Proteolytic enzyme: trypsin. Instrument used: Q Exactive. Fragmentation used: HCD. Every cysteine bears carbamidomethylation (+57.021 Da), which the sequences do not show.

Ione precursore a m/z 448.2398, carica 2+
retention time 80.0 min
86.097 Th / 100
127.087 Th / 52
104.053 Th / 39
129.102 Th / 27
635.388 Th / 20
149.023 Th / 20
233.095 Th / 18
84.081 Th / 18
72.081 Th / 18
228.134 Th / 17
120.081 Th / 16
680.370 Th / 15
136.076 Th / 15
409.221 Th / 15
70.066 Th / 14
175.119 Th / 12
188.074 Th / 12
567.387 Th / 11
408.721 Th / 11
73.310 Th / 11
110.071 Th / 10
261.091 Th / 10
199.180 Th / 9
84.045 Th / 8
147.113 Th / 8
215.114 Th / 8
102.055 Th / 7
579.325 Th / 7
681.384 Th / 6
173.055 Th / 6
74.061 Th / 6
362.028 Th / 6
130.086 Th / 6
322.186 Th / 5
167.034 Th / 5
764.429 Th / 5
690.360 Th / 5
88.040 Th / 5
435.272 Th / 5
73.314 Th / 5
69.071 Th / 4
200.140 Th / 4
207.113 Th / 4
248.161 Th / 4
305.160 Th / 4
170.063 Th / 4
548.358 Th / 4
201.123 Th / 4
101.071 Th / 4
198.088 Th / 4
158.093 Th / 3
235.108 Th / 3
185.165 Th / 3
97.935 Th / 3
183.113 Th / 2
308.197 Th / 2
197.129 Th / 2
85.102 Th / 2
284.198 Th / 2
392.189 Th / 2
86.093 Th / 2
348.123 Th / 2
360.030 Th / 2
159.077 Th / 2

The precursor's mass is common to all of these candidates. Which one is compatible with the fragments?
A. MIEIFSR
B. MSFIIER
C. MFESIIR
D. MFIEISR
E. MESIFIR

It's E: MESIFIR. Matched b and y ions by option: 3 for A, 2 for B, 2 for C, 2 for D and 7 for E.

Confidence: strong
Assignments: y1+ +R = 175.119 | y3+ +FI = 435.272 | y4+ +I = 548.358 | y5+ +S = 635.388 | y6+ +E = 764.429 | b2+ +ME = 261.091 | b3+ +S = 348.123 | y1-NH3+ = 158.093 | a2+ = 233.095 | immonium E-H2O = 84.045 | immonium L/I = 86.097 | immonium E = 102.055 | immonium M = 104.053 | immonium F = 120.081